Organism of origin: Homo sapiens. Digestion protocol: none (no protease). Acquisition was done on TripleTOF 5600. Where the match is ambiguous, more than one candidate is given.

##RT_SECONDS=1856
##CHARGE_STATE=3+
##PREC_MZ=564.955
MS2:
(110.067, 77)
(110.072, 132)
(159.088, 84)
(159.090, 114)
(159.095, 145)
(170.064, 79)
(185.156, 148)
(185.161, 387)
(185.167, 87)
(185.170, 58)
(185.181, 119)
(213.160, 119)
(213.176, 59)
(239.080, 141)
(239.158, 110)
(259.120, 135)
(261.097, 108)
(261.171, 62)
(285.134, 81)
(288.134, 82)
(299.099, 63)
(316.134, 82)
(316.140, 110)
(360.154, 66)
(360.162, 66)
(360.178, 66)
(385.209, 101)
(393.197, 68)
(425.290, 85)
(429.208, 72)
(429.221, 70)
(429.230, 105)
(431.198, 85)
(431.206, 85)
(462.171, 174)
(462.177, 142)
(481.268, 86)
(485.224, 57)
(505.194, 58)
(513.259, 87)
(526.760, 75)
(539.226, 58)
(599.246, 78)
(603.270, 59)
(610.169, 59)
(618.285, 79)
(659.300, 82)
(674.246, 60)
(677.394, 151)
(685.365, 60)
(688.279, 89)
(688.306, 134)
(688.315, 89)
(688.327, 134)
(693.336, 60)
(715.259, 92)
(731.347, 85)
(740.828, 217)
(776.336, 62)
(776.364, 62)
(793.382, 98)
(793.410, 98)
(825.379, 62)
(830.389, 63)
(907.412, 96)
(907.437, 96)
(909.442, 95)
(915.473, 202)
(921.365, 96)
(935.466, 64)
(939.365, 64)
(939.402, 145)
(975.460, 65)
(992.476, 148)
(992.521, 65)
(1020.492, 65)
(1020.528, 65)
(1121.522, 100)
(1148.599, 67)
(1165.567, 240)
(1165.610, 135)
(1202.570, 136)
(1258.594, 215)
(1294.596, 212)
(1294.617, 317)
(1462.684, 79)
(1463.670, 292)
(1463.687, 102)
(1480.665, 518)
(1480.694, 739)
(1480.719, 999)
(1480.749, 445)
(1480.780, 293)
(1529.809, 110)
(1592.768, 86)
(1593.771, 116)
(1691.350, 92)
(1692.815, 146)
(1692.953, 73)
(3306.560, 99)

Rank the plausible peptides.
VIWELLNHAQEHFG
Assignment confidence: 99%
Could also be: n/a

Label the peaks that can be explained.
360.162 = y3+; 688.306 = y6+; 825.379 = y7+; 939.402 = y8+; 526.760 = y9++; 1165.567 = y10+; 1294.617 = y11+; 1480.694 = y12+; 1593.771 = y13+; 213.160 = b2+; 599.246 = y5-H2O+; 1462.684 = y12-H2O+; 1463.670 = y12-NH3+; 185.167 = a2+; 429.208 = internal IWE; 110.072 = immonium H; 159.090 = immonium W; 1463.687 = y12-H2O+ 13C